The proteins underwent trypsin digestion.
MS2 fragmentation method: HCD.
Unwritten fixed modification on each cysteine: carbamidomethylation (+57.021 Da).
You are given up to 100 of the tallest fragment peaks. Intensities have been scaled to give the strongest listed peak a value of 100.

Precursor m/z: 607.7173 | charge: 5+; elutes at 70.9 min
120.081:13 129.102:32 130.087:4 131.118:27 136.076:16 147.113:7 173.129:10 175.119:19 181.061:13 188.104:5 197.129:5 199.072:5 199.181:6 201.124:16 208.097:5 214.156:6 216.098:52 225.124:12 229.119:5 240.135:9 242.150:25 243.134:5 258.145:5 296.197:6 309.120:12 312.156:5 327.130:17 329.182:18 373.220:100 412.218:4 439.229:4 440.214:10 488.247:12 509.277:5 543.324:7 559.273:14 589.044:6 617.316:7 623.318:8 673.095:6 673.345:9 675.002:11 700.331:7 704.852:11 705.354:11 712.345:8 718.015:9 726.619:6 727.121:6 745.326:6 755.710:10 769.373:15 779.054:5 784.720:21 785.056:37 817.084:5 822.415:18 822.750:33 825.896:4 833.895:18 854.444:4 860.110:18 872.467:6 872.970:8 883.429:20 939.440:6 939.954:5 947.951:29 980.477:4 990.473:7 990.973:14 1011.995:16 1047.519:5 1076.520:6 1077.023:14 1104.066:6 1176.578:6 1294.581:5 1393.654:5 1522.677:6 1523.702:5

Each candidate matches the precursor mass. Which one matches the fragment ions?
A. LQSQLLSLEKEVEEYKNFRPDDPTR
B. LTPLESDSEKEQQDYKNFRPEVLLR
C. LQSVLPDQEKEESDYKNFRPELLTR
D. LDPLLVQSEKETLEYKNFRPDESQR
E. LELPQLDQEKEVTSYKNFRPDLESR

A, LQSQLLSLEKEVEEYKNFRPDDPTR. Matched ions (b and y): 22 for A, 2 for B, 3 for C, 2 for D and 3 for E.

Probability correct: 99%
Marked peaks: 373.220 (y3+), 216.098 (int(QS)), 785.056 (y19+++ M+1), 822.750 (y20+++ M+1), 947.951 (y15++), 242.150 (b2+), 784.720 (y19+++), 883.429 (y14++), 175.119 (y1+), 833.895 (y13++), 822.415 (y20+++), 329.182 (b3+), 860.110 (y21+++), 136.076 (imm. Y), 201.124 (int(LS)), 1011.995 (y16++), 769.373 (y12++), 1077.023 (y17++ M+1), 559.273 (y9++), 120.081 (imm. F), 225.124 (b2-NH3+), 488.247 (y4+), 705.354 (y11++ M+1), 704.852 (y11++), 675.002 (y16+++), 173.129 (int(LS-CO)), 755.710 (y18+++), 440.214 (b4-NH3+), 240.135 (int(EK-H2O)), 718.015 (y17+++), 623.318 (y10++), 700.331 (y6+), 1176.578 (y19++), 939.440 (y15-NH3++), 1076.520 (y17++), 214.156 (a2+), 258.145 (int(EK)), 243.134 (int(LE)), 188.104 (int(QS-CO)), 229.119 (int(EV)), 312.156 (b3-NH3+), 439.229 (b4-H2O+)